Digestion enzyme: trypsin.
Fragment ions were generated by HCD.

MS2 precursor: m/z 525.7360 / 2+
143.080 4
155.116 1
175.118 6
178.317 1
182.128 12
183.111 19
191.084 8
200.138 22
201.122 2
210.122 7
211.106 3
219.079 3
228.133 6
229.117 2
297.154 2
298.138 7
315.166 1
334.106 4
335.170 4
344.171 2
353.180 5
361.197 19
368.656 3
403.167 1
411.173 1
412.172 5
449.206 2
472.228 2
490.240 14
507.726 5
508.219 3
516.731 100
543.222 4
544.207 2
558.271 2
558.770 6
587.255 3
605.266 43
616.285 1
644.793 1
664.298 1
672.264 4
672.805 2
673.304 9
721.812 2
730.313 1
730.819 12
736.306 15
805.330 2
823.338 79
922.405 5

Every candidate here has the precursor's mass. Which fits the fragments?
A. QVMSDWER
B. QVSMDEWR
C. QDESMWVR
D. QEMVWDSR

B (QVSMDEWR).

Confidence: 0.99
Matched peaks:
175.118: y1
191.084: internal SM-CO
200.138: a2
210.122: b2-H2O
211.106: b2-NH3
219.079: internal SM
228.133: b2
297.154: b3-H2O
298.138: b3-NH3
315.166: b3
334.106: internal SMD
344.171: y2-NH3
361.197: y2
368.656: y5²⁺
403.167: y6-H2O²⁺
412.172: y6²⁺
472.228: y3-H2O
490.240: y3
516.731: precursor-H2O²⁺
543.222: b5-H2O
544.207: b5-NH3
587.255: y4-H2O
605.266: y4
672.264: b6-H2O
736.306: y5
805.330: y6-H2O
823.338: y6
922.405: y7